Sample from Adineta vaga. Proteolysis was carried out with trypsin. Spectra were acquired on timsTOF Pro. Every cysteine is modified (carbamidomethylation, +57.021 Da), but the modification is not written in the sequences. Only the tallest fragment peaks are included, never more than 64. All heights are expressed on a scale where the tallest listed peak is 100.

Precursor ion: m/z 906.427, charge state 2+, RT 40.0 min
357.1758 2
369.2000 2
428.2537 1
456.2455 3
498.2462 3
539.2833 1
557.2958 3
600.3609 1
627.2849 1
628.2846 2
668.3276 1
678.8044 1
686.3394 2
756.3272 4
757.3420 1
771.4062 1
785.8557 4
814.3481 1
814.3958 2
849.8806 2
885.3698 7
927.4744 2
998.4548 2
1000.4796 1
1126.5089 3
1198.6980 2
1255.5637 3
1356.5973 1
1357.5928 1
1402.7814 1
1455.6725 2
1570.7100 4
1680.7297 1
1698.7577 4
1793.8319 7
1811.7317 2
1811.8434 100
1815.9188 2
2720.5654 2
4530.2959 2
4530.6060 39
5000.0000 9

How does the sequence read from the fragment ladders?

Precursor (2+) at m/z 906.427: neutral mass 1810.839 Da.

y ions: C-terminus first, starting mass water plus a proton (19.018):
y ion 369.2000: +350.1822 = an unread stretch
y ion 498.2462: +129.0462 = E
y ion 627.2849: +129.0387 = E
y ion 756.3272: +129.0423 = E
y ion 885.3698: +129.0426 = E
y ion 998.4548: +113.0850 = L/I
y ion 1126.5089: +128.0541 = Q
y ion 1255.5637: +129.0548 = E
y ion 1356.5973: +101.0336 = T
y ion 1455.6725: +99.0752 = V
y ion 1570.7100: +115.0375 = D
y ion 1698.7577: +128.0477 = Q
Final y -> MH+: 113.09 = L/I

b fragments, read from the N-terminus, starting with one proton (1.007):
b ion 357.1758: +356.1685 = an unread stretch
b ion 456.2455: +99.0697 = V
b ion 557.2958: +101.0503 = T
b ion 686.3394: +129.0436 = E
b ion 814.3958: +128.0564 = Q
b ion 927.4744: +113.0786 = L/I

From these steps alone: LQDVTEQLEEEE{350.1822}. L stands for leucine or isoleucine, which have the same mass.

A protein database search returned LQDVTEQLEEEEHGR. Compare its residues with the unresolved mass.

350.1822 Da is HGR, whose residues add up to 350.181.
Peptide mass: 1810.833 Da (calculated).

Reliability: near certain
Matched peaks: b3 357.18, y3 369.20, a4 428.25, b4 456.25, y4 498.25, b5-18 539.28, b5 557.30, y5 627.28, y10^2 628.28, b6-18 668.33, y11^2 678.80, b6 686.34, y6 756.33, y13^2 785.86, b7 814.40, y14^2 849.88, y7 885.37, b8 927.47, y8 998.45, y9 1126.51, y10 1255.56, y11 1356.60, y11+i 1357.59, y12 1455.67, y13 1570.71, y14-18 1680.73, y14 1698.76, precursor 1811.84